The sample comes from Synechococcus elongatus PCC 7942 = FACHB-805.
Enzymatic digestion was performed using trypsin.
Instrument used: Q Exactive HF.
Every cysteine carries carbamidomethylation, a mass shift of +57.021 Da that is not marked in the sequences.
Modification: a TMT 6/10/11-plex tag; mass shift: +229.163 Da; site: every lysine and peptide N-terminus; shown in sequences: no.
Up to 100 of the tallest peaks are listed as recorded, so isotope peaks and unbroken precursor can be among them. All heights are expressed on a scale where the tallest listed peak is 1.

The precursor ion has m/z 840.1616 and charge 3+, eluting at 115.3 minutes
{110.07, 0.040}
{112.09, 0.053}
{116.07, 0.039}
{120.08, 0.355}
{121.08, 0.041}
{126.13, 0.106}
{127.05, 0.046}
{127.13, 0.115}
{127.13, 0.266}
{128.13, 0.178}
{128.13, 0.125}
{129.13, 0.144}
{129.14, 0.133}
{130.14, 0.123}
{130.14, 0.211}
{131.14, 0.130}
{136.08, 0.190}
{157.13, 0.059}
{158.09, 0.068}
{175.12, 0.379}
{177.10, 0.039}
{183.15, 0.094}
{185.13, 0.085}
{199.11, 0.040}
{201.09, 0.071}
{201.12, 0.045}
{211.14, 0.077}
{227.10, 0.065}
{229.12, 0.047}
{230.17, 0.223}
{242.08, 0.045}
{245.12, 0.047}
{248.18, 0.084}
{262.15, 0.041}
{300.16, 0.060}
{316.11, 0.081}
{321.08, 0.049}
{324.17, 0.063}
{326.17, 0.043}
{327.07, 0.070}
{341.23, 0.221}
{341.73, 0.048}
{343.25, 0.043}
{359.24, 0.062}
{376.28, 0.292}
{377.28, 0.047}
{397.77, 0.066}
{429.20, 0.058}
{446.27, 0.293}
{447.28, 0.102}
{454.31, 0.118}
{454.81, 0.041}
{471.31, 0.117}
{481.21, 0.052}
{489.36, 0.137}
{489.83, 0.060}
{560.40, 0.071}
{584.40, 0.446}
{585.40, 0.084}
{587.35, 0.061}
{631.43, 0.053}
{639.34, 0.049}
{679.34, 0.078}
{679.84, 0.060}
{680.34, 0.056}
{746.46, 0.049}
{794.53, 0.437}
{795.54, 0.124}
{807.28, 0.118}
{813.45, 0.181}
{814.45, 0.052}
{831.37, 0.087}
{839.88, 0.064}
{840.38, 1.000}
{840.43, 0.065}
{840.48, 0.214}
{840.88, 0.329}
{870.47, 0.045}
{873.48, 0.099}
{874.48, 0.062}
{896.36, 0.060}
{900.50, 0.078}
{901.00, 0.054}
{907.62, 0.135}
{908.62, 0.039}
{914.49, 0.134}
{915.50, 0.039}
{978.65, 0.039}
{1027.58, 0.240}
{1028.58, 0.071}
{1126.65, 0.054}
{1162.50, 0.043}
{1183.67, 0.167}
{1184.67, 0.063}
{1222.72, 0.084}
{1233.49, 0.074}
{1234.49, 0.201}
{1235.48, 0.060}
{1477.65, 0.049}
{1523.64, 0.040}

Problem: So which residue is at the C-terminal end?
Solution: It is arginine (R).

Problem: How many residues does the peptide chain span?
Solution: It has 22 residues.

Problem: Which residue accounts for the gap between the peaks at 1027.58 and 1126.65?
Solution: Difference 99.07, in line with valine (V) (residue mass 99.07).

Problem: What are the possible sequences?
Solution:
1. LGALPILAEDLGVITPEVEALR | 99%

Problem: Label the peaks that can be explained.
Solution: 112.09 (Imm-R-NH3); 126.13 (reporter ion); 127.13 (reporter ion); 127.13 (reporter ion); 128.13 (reporter ion); 128.13 (reporter ion); 129.13 (reporter ion); 129.14 (reporter ion); 130.14 (reporter ion); 130.14 (reporter ion); 131.14 (reporter ion); 158.09 (y1-NH3+); 175.12 (y1+); 230.17 (whole tag); 300.16 (internal-VEA); 316.11 (internal-AED); 326.17 (internal-PEV); 341.23 (y3-H2O+); 343.25 (b1+); 359.24 (y3+); 429.20 (internal-LAED); 471.31 (b3+); 584.40 (b4+); 585.40 (b4+ isotope); 587.35 (y5+); 639.34 (internal-PILAED); 794.53 (b6+); 795.54 (b6+ isotope); 813.45 (y7+); 814.45 (y7+ isotope); 907.62 (b7+); 908.62 (b7+ isotope); 914.49 (y8+); 915.50 (y8+ isotope); 978.65 (b8+); 1027.58 (y9+); 1028.58 (y9+ isotope); 1126.65 (y10+); 1183.67 (y11+); 1184.67 (y11+ isotope); 1222.72 (b10+)

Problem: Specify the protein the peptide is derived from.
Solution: 4-alpha-glucanotransferase (Synpcc7942_1019, Q31PH0), residues 336 to 357.

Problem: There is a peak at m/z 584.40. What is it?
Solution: The m/z 584.40 peak is b4+, meaning the first 4 residues (LGAL), charge 1+.

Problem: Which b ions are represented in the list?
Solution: b1, b3, b4, b6, b7, b8 and b10.